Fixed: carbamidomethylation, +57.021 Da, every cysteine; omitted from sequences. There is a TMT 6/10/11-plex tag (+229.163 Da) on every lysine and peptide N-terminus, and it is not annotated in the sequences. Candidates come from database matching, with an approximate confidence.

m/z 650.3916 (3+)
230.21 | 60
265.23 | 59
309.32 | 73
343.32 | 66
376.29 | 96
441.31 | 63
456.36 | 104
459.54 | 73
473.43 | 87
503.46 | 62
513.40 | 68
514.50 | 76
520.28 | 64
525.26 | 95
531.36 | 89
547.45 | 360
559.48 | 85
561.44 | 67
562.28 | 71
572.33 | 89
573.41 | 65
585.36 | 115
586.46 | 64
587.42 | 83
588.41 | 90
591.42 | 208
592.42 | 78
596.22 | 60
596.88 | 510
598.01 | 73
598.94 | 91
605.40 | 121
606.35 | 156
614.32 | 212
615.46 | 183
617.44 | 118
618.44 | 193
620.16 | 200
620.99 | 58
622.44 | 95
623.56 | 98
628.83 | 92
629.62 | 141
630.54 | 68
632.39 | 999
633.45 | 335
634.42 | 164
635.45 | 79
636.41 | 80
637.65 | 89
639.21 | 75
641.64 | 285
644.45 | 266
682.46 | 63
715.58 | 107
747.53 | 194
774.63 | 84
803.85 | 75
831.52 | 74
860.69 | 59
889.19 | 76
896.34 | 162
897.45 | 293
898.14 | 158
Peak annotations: 531.36: y4, 747.53: y10²⁺, 343.32: b1, 456.36: b2, 682.46: b4, 774.63: b9²⁺, 831.52: b10²⁺
Top hit: LLPEKHEIENLR (0.90)
Modifications: only the fixed ones; Elemental formula: C82[13C]8H151N21[15N]2O24; Monoisotopic mass: 1948.1511 Da; Matched intensity: 8%; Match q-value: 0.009; Protein match: Inverted formin-2 (Inf2, Q0GNC1); Location: 711-722; Protein's organism: Mus musculus

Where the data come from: The specimen is from Mus musculus. Biotinylated probe pulldowns from NIH3T3 cell lysates; on-bead reduction, alkylation and trypsin digestion; C18 stage-tip desalting; TMT6/TMT10 labelling or label-free; Orbitrap Eclipse with real-time search and Q Exactive HF. Recorded for this sample: strain: NIH3T3; material: cell lysate; extract: biotinylated 20(S)-hydroxycholesterol probe pulldown; method: TMT10plex labelling, real-time search. Peptides were generated by digestion with trypsin. Fragmentation: CID. Fragment tolerance: 0.5 m/z.